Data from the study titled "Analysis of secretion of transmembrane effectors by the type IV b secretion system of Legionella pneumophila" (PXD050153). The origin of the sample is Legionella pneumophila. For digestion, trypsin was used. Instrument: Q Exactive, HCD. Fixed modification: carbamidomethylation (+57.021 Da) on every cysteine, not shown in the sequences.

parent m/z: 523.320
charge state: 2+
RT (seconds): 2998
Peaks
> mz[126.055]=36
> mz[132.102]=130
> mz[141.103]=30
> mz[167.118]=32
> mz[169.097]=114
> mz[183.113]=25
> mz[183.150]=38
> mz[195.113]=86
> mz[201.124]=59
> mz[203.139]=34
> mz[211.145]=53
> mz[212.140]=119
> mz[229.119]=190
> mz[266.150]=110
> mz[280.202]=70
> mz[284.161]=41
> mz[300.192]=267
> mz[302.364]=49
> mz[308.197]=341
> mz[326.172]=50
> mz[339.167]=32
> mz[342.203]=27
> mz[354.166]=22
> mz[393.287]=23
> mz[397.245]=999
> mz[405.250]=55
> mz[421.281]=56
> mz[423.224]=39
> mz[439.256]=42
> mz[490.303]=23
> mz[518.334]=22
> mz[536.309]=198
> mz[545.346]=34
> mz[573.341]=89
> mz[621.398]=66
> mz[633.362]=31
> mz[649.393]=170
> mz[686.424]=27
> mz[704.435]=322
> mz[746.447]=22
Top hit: IDIPPLPPAL (0.99)
Bond coverage: 8 of 9
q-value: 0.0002
Measured neutral mass: 1044.625 Da
Order not shown by the fragments: I1-D2
Peak assignments: 132.10 -> y1 | 141.10 -> internal-PA-CO | 167.12 -> internal-PP-CO | 169.10 -> internal-PA | 183.15 -> internal-IP-CO | 195.11 -> internal-PP | 201.12 -> a2 | 203.14 -> y2 | 211.15 -> internal-IP | 229.12 -> b2 | 266.15 -> internal-PPA | 300.19 -> y3 | 308.20 -> internal-IPP | 326.17 -> internal-DIP | 342.20 -> b3 | 397.25 -> y4 | 405.25 -> internal-PPLP | 421.28 -> internal-IPPL | 423.22 -> internal-DIPP | 439.26 -> b4 | 536.31 -> b5 | 573.34 -> internal-PPLPPA | 621.40 -> a6 | 649.39 -> b6 | 704.44 -> y7 | 746.45 -> b7